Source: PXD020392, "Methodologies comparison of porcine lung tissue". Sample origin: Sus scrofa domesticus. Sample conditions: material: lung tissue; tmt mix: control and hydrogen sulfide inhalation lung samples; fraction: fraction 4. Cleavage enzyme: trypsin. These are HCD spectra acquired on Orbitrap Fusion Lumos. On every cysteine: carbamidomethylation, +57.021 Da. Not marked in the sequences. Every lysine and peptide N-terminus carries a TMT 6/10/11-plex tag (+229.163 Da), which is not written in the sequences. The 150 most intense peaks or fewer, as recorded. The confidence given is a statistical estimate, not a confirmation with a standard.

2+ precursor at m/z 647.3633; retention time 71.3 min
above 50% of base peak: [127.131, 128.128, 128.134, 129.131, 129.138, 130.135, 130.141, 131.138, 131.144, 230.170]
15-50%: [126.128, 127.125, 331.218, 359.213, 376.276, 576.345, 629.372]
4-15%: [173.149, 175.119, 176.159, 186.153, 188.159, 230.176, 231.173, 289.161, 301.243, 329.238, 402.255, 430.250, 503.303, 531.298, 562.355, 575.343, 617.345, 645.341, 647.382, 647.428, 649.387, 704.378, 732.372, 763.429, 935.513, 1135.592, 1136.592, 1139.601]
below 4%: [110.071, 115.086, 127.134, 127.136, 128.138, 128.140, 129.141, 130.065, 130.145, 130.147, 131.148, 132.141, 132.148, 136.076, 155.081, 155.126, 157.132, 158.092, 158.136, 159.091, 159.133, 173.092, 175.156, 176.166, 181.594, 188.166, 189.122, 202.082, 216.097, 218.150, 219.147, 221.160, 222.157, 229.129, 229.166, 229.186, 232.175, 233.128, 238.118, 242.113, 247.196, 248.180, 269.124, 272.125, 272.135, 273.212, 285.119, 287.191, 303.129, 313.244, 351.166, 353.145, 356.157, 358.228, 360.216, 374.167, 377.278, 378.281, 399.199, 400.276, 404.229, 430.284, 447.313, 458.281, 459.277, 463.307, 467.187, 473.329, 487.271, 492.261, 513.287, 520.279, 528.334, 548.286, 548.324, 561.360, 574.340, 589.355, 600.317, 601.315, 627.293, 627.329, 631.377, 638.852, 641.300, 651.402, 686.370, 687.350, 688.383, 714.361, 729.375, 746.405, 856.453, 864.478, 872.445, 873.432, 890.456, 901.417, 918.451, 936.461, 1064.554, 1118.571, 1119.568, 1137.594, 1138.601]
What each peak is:
376.28: y1 +K
562.36: y2 +W
649.39: y3 +S
763.43: y4 +N
864.48: y5 +T
935.51: y6 +A
359.21: b1 +E
430.25: b2 +A
531.30: b3 +T
645.34: b4 +N
732.37: b5 +S
918.45: b6 +W
631.38: y3-18
746.41: y4-17
513.29: b3-18
627.33: b4-18
714.36: b5-18
901.42: b6-17
331.22: a1
402.26: a2
503.30: a3
617.35: a4
704.38: a5
890.46: a6
638.85: precursor-17^2+
285.12: int. TNS-18
303.13: int. TNS
374.17: int. ATNS
159.09: W immonium
230.17: cleaved tag
126.13: reporter
127.13: reporter
127.13: reporter
127.13: reporter
127.14: reporter
128.13: reporter
128.13: reporter
128.14: reporter
128.14: reporter
129.13: reporter
129.14: reporter
129.14: reporter
130.14: reporter
130.14: reporter
130.15: reporter
130.15: reporter
131.14: reporter
131.14: reporter
131.15: reporter
132.14: reporter isotope
132.15: reporter isotope
231.17: cleaved tag isotope
232.18: cleaved tag 2nd isotope
360.22: b1 isotope
377.28: y1 isotope
378.28: y1 2nd isotope
Sequence: EATNSWK - 0.99
Mods: only the fixed ones | Formula: C52[13C]8H94N12[15N]2O17 | Calculated monoisotopic mass: 1292.7130 Da | Precursor error: -0.8 ppm | Intensity explained: 79% | Bond coverage: 6 of 6 | Residues whose order the peaks leave open: none